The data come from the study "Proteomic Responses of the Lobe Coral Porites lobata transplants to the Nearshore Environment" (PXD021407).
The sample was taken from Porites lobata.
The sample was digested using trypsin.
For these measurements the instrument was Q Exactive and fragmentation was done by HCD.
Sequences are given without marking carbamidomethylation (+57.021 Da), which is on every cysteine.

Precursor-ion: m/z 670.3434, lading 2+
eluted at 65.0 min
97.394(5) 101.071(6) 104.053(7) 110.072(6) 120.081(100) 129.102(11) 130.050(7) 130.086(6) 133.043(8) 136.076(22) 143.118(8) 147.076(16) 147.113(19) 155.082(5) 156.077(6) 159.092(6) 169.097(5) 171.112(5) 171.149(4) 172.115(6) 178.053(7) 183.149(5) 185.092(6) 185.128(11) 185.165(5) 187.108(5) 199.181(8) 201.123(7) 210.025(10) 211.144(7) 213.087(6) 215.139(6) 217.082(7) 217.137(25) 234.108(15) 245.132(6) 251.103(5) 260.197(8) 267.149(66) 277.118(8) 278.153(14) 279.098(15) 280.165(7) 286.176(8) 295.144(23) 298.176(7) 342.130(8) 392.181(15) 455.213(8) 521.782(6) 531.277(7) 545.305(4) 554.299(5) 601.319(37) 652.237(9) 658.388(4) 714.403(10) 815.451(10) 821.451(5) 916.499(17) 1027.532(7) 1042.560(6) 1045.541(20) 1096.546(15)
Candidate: FFETTLPDELK
Confidence: high
Error: +1.1 ppm
Explained intensity: 52%
Source protein: Glutathione S-transferase (PLOB_00001182, A0ABN8Q261)
Position in protein: 124-134
Residues whose order the peaks leave open: P7-E9
Fragment matches: y1 147.11, y2 260.20, y5 601.32, y6 714.40, y7 815.45, y8 916.50, y9 1045.54, b2 295.14, y1-H2O 129.10, y1-NH3 130.09, y9-H2O 1027.53, a2 267.15, int LP-CO 183.15, int PD-CO 185.09, int LP 211.14, int PD 213.09, int TL 215.14, int FE 277.12, int PDE 342.13, int LPDE 455.21, immonium F 120.08